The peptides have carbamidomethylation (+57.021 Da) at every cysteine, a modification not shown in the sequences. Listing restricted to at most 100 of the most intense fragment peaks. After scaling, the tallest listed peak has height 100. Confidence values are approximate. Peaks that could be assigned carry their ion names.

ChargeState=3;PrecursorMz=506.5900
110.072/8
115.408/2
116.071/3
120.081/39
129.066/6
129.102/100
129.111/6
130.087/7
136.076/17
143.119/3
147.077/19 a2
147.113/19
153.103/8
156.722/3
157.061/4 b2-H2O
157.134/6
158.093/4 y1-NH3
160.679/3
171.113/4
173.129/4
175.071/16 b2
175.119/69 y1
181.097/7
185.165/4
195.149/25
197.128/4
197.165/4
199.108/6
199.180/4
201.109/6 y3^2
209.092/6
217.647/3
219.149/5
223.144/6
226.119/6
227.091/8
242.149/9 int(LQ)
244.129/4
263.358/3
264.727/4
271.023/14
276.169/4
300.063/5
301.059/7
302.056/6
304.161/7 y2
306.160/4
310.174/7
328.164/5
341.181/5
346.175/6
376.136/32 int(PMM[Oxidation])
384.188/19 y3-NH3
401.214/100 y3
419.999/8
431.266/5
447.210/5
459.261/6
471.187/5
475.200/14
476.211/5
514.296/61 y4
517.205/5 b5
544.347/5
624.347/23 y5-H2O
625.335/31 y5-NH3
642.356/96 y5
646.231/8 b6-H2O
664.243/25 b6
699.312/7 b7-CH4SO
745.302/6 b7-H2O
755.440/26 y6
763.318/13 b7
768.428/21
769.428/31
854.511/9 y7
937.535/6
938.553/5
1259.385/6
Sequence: SSNPMM[Oxidation]VLQLPER [more likely than not]; else SSNPM[Oxidation]MVLQLPER [less likely]
These differ only in where the modification sits.
Taxon: Homo sapiens

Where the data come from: Sampled organism(s): Homo sapiens. The enzyme used for digestion was trypsin. Fragmentation mode: HCD.